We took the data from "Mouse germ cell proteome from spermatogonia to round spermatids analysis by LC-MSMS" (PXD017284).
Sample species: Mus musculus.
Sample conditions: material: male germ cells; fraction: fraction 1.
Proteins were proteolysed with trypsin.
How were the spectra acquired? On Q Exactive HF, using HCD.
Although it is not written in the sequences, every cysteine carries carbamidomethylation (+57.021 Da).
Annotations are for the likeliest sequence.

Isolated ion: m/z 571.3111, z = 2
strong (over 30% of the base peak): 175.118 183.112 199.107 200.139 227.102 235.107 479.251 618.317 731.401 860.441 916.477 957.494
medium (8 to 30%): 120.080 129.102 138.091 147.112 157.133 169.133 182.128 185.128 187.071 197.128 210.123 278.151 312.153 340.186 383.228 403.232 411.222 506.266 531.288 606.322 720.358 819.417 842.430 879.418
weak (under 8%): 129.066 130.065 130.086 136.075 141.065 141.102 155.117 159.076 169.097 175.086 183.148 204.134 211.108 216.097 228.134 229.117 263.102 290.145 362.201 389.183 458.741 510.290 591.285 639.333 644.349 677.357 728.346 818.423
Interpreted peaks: y1 +R 175.118; y2 +D 290.145; y3 +L 403.232; y4 +Q 531.288; y5 +S 618.317; y6 +L 731.401; y7 +E 860.441; y8 +P 957.494; y8²⁺ 479.251; b2 +LA 185.128; b4 +PE 411.222; y7-H2O 842.430; a2 157.133; a4 383.228; internal PEL 340.186
Rank 1: LAPELSQLDR, confident
Elemental formula: C49H84N14O17
Calculated mass: 1140.6139 Da
Mass error: -5.5 ppm
Explained intensity: 41%
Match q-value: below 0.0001
Order not shown by the fragments: L1-A2